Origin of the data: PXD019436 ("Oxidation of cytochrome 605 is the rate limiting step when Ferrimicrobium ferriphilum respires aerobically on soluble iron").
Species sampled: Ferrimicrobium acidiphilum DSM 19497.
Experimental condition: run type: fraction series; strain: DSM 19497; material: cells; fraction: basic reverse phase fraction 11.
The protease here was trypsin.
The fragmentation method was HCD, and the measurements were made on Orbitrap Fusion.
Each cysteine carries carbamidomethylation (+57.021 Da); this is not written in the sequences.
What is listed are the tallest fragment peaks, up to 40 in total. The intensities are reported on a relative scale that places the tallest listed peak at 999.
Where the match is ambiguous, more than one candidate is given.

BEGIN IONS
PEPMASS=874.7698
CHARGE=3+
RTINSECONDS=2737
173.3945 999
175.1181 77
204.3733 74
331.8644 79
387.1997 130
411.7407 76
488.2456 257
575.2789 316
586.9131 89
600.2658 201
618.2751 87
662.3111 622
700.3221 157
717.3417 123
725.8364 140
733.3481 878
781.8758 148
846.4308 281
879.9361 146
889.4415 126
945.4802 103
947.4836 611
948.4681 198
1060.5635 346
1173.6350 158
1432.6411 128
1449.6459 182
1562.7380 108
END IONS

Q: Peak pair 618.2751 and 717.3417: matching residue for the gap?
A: The gap comes to 99.0666. The residue that fits is valine (V), residue mass 99.0684.

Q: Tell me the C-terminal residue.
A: Arginine, written R.

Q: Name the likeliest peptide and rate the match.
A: NTDSSIVFNENDLLITLASSTPDR
Conf.: 0.99

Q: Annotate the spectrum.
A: 175.1181 -> y1 | 387.1997 -> y3 | 488.2456 -> y4 | 575.2789 -> y5 | 662.3111 -> y6 | 733.3481 -> y7 | 846.4308 -> y8 | 947.4836 -> y9 | 1060.5635 -> y10 | 1173.6350 -> y11 | 879.9361 -> y16++ | 618.2751 -> b6 | 717.3417 -> b7 | 1449.6459 -> b13 | 1562.7380 -> b14 | 600.2658 -> b6-H2O | 700.3221 -> b7-NH3 | 1432.6411 -> b13-NH3

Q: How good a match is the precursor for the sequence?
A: Since the calculated m/z is 874.7680, the error works out to +2.1 ppm.

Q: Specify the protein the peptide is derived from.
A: Nucleotide-binding protein FEAC_04310 (FEAC_04310, A0A0D8FYQ6), residues 34 to 57.

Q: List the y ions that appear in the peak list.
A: y1, y3, y4, y5, y6, y7, y8, y9, y10, y11 and y16.

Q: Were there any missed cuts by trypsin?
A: No site was missed.